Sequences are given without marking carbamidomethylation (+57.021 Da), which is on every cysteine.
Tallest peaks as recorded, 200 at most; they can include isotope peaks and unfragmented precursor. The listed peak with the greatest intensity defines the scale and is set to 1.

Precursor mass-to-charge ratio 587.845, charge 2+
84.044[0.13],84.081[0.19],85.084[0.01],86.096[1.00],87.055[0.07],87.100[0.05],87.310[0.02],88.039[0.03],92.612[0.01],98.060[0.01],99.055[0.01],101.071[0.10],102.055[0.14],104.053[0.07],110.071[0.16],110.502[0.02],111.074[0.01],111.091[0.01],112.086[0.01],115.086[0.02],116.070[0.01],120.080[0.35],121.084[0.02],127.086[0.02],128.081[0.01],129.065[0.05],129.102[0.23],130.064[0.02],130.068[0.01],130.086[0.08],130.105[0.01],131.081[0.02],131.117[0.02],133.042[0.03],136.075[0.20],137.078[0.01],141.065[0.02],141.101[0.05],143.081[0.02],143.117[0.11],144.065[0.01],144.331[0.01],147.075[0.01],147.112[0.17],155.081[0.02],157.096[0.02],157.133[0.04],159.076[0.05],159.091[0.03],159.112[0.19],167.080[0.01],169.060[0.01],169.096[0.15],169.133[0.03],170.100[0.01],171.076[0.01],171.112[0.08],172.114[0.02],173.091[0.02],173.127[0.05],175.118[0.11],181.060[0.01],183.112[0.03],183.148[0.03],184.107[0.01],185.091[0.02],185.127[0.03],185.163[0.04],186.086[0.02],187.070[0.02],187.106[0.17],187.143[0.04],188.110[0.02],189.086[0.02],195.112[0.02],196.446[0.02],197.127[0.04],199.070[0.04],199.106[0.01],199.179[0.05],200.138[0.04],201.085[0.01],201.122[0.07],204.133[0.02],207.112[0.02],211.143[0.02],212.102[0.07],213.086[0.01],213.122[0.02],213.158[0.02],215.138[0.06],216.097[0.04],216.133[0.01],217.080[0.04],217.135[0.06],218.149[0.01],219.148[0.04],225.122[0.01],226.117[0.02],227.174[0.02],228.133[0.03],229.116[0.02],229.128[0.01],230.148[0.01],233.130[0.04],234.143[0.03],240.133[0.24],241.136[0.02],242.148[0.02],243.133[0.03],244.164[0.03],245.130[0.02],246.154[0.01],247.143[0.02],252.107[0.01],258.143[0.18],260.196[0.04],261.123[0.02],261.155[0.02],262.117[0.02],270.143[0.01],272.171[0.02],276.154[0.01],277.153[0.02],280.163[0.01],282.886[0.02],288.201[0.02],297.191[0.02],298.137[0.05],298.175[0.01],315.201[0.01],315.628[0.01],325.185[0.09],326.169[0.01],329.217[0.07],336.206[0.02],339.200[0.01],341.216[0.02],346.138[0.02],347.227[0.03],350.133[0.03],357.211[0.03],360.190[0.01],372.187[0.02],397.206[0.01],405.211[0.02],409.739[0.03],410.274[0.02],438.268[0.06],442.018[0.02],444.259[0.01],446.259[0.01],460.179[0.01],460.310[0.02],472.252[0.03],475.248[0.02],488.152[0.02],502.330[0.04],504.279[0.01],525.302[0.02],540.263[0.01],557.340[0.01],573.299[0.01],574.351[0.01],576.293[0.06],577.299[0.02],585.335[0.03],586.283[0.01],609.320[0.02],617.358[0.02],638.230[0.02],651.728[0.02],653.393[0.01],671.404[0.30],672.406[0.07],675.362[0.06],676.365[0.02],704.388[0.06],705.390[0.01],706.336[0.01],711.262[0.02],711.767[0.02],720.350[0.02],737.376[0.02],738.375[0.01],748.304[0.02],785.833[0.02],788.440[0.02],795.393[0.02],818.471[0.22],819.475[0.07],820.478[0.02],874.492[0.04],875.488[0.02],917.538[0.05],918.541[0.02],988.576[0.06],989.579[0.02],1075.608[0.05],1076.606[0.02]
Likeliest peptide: VSAVFPNILSK, 99%
Mods: none | Formula: C55H91N13O15 | Matched intensity: 59% | Source protein: eEF1A lysine and N-terminal methyltransferase (METTL13, A0A671UZ27) | Protein positions: 621-631 | Taxon: Sparus aurata | Observed mass: 1173.675 Da | Order taken from the database: none
Fragment ions:
84.081 immonium K-NH3
85.084 immonium K-NH3+i
86.096 immonium L/I
87.055 immonium N
87.100 immonium L/I+i
120.080 immonium F
121.084 immonium F+i
129.102 y1-H2O
130.086 y1-NH3
131.081 internal SA-CO
141.065 internal SA-H2O
143.117 internal AV-CO
147.112 y1
159.076 internal SA
159.112 a2
169.096 b2-H2O
170.100 b2-H2O+i
171.112 internal AV
172.114 internal AV+i
173.127 internal LS-CO
183.112 internal LS-H2O
184.107 internal PN-CO
187.106 b2
188.110 b2+i
199.179 internal IL-CO
200.138 internal NI-CO
201.122 internal LS
212.102 internal PN
216.133 y2-H2O
219.148 internal VF-CO
227.174 internal IL
228.133 internal NI
230.148 a3
234.143 y2
240.133 b3-H2O
241.136 b3-H2O+i
247.143 internal VF
258.143 b3
325.185 internal PNI
329.217 y3-H2O
336.206 y6(2+)
339.200 b4-H2O
341.216 internal NIL
347.227 y3
357.211 b4
405.211 internal SAVF
409.739 y7(2+)
438.268 internal PNIL
460.310 y4
472.252 internal FPNI
504.279 b5
525.302 internal PNILS
574.351 y5
653.393 y6-H2O
671.404 y6
672.406 y6+i
818.471 y7
819.475 y7+i
820.478 y7+2i
917.538 y8
918.541 y8+i
988.576 y9
989.579 y9+i
1075.608 y10
1076.606 y10+i

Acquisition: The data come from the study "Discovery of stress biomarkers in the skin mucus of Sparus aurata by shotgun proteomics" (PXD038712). The sample was prepared from Sparus aurata. Conditions of this sample: material: skin mucus; treatment: hypoxia. For digestion, trypsin was used. Acquired on Q Exactive.